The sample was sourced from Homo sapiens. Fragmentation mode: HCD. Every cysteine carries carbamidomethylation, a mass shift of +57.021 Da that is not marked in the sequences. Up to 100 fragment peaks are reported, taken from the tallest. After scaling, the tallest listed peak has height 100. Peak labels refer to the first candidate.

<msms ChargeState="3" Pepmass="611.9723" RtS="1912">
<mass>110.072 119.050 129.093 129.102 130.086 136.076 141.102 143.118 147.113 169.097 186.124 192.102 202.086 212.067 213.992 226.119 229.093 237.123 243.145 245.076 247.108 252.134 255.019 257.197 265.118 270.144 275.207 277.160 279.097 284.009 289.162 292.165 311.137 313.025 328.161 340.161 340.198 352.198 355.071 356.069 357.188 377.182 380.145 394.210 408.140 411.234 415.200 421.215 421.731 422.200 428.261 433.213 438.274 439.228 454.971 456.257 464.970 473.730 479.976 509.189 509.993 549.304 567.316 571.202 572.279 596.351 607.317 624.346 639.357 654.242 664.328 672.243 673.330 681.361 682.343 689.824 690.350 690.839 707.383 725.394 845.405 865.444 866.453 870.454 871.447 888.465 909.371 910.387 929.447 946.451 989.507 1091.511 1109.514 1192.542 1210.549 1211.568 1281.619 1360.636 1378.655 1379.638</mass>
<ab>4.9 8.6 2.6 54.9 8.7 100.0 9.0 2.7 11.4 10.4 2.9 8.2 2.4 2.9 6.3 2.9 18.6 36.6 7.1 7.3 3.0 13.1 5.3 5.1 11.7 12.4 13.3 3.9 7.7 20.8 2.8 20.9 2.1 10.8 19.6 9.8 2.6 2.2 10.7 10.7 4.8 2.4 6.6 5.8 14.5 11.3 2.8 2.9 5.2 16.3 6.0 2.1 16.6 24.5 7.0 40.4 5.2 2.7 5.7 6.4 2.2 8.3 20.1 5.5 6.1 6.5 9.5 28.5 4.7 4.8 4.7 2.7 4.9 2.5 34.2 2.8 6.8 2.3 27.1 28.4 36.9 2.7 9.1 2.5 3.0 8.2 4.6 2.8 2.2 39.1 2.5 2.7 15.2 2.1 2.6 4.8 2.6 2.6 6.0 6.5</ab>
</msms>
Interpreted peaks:
y1+	147.113
y2+	275.207
y3+	438.274
y4+	567.316
y5+	682.343
y6+	845.405
y7+	946.451
y7++	473.730
y8+	1109.514
y9+	1210.549
y10+	1281.619
y11+	1378.655
y11++	689.824
b2+	243.145
b3+	357.188
b4+	456.257
b5++	277.160
b6+	624.346
b7+	725.394
b8+	888.465
b9+	989.507
y1-H2O+	129.102
y1-NH3+	130.086
y2-H2O+	257.197
y4-H2O+	549.304
y5-H2O+	664.328
y8-H2O+	1091.511
y9-H2O+	1192.542
y11-H2O+	1360.636
b2-NH3+	226.119
b3-NH3+	340.161
b4-NH3+	439.228
b6-NH3+	607.317
b7-H2O+	707.383
b8-H2O+	870.454
a4+	428.261
a6+	596.351
int PA-CO	141.102
int PA	169.097
int NN	229.093
int TY-CO	237.123
int DE	245.076
int TY-H2O	247.108
int PAT-H2O	252.134
int TY	265.118
int PAT	270.144
int YD	279.097
int YK	292.165
int NNV	328.161
int TYD	380.145
int YDE	408.140
int TYDE	509.189
int YDEY	571.202
imm. Y	136.076
Assignment: KNNVPATYTYDEYKK
Reliability: confident
Other possibilities: -
Theoretical neutral mass: 1832.8945 Da | Precursor error: +0.3 ppm | Protein: Collagen alpha-2(VIII) chain (COL8A2, P25067) | Protein positions: 639-653 | Order not fixed by the main ion series: K1-N2